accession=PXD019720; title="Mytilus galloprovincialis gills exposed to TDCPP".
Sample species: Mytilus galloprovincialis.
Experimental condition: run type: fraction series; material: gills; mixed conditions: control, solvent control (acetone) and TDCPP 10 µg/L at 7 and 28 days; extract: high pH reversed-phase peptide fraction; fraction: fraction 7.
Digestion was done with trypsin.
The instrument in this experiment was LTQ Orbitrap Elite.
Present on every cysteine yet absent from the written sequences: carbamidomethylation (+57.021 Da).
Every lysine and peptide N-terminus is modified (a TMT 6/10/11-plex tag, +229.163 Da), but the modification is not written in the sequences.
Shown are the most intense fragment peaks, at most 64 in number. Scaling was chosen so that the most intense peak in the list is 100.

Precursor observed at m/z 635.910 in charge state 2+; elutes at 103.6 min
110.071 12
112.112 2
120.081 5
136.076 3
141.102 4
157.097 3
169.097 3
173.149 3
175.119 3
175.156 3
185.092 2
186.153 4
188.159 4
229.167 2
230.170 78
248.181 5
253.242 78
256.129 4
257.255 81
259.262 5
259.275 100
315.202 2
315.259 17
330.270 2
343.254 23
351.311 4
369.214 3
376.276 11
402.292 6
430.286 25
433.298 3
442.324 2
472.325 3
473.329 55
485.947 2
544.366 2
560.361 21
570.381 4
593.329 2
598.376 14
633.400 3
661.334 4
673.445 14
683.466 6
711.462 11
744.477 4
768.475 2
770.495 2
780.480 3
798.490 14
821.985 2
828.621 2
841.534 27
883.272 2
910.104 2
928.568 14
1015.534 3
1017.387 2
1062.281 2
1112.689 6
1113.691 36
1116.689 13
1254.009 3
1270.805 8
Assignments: 376.276 [y1+], 473.329 [y2+], 560.361 [y3+], 673.445 [y4+], 744.477 [y5+], 841.534 [y6+], 928.568 [y7+], 343.254 [b1+], 430.286 [b2+], 598.376 [b4+], 711.462 [b5+], 798.490 [b6+], 780.480 [b6-H2O+], 315.259 [a1+], 402.292 [a2+], 570.381 [a4+], 683.466 [a5+], 770.495 [a6+], 1270.805 [p+], 256.129 [internal SPA], 369.214 [internal SPAL], 230.170 [tag ion]
Hits:
#1 LSPALSPK 99%
Matched intensity: 46%; Backbone bonds with an ion: 7 of 7; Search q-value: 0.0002; Source protein: PDZ domain-containing protein (MGAL_10B048500, A0A8B6EFB2); Protein positions: 1909-1916; Taxon: Mytilus galloprovincialis; Order taken from the database: none